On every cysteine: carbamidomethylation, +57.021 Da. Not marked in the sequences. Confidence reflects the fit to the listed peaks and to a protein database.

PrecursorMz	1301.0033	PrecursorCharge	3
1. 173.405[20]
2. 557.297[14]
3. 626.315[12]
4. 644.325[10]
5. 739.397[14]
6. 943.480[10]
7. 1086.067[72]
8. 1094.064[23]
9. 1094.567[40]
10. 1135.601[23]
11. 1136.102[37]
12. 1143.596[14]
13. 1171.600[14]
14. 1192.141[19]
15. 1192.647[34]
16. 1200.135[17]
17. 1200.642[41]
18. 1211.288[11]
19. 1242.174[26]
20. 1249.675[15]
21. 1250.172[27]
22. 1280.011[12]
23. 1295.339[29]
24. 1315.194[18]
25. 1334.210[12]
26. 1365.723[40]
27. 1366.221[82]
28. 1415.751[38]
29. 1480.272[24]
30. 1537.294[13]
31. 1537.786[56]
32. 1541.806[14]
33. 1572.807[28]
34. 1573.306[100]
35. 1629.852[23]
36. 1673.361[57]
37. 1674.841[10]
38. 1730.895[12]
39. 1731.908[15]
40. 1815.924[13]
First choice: TGIN(+0.98)GLSIADEVTM(+15.99)VIVPDLVTAATRPDGTIDLAMWK
Conf.: 0.25
Peak labels: 557.297: b(6), 626.315: b(7)-H2O, 644.325: b(7), 739.397: b(8)-H2O, 943.480: b(10), 1086.067: y(20)²⁺, 1135.601: y(21)²⁺, 1136.102: y(21)²⁺ isotope, 1143.596: a(12), 1171.600: b(12), 1192.141: y(22)²⁺, 1192.647: y(22)²⁺ isotope, 1295.339: p-NH3³⁺, 1315.194: y(24)²⁺, 1365.723: y(25)²⁺, 1366.221: y(25)²⁺ isotope, 1537.294: y(28)²⁺, 1572.807: y(29)²⁺, 1573.306: y(29)²⁺ isotope, 1730.895: b(17), 1731.908: b(17) isotope

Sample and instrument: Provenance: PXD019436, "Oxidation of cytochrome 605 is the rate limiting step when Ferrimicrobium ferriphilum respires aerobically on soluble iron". Biological source: Ferrimicrobium acidiphilum DSM 19497. The sample: strain: DSM 19497; material: cells. Digest: trypsin. Acquired on Orbitrap Fusion with HCD.